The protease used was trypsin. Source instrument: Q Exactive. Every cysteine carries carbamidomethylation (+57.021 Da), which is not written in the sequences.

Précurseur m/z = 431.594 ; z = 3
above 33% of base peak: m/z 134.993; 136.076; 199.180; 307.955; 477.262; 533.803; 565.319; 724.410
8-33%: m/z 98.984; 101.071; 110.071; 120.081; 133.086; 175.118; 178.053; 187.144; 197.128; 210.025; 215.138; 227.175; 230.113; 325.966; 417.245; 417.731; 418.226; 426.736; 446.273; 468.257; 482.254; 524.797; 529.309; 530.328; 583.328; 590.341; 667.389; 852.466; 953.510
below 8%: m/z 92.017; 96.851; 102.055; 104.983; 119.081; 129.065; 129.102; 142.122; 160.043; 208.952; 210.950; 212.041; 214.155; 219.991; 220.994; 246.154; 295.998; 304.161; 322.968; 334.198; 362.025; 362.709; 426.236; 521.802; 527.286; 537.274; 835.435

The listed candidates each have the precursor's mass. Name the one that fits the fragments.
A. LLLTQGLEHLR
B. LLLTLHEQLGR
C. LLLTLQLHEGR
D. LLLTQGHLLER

D, i.e. LLLTQGHLLER. Count of matched b and y ions: 12 for A, 8 for B, 8 for C and 15 for D.

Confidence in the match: 99%
Marked peaks: a2 = 199.180 | y6 = 724.410 | y8++ = 477.262 | y9++ = 533.803 | b2 = 227.175 | imm(H) = 110.071 | y1 = 175.118 | y7 = 852.466 | y4 = 530.328 | y3 = 417.245 | y5 = 667.389 | y8 = 953.510 | int. LT-CO = 187.144 | int. LT-H2O = 197.128 | y7++ = 426.736 | imm(Q) = 101.071 | y7-NH3++ = 418.226 | y9-H2O++ = 524.797 | y7-H2O++ = 417.731 | y8-H2O++ = 468.257 | y10++ = 590.341 | int. TQ = 230.113 | int. LT = 215.138 | y2 = 304.161 | y7-NH3 = 835.435 | y6++ = 362.709 | imm(E) = 102.055 | y5++ = 334.198